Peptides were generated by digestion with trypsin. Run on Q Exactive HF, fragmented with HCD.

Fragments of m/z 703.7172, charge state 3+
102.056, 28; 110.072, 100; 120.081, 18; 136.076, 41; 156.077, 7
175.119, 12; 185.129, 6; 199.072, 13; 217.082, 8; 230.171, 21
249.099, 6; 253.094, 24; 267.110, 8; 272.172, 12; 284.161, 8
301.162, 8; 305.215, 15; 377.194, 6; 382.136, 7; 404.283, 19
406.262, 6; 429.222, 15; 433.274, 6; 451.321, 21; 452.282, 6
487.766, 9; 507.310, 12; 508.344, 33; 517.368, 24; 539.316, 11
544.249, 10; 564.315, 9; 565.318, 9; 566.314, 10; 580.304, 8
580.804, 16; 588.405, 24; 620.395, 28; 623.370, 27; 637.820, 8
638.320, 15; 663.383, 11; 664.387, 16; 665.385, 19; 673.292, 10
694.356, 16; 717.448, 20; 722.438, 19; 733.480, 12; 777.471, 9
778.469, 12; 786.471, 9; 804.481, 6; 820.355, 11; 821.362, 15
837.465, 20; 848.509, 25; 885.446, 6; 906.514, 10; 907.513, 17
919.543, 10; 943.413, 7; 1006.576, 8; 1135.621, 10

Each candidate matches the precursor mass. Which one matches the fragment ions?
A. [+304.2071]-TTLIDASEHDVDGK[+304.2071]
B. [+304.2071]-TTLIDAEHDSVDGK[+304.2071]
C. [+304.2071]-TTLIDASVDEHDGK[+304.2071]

Candidate A.

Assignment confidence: secure, 99%
Ions assigned:
  451.321 y1
  508.344 y2
  623.370 y3
  722.438 y4
  837.465 y5
  487.766 y6(2+)
  406.262 b1
  507.310 b2
  620.395 b3
  733.480 b4
  848.509 b5
  919.543 b6
  1006.576 b7
  1135.621 b8
  694.356 b10(2+)
  382.136 internal EHD
  102.056 imm E
  110.072 imm H
  305.215 cleaved tag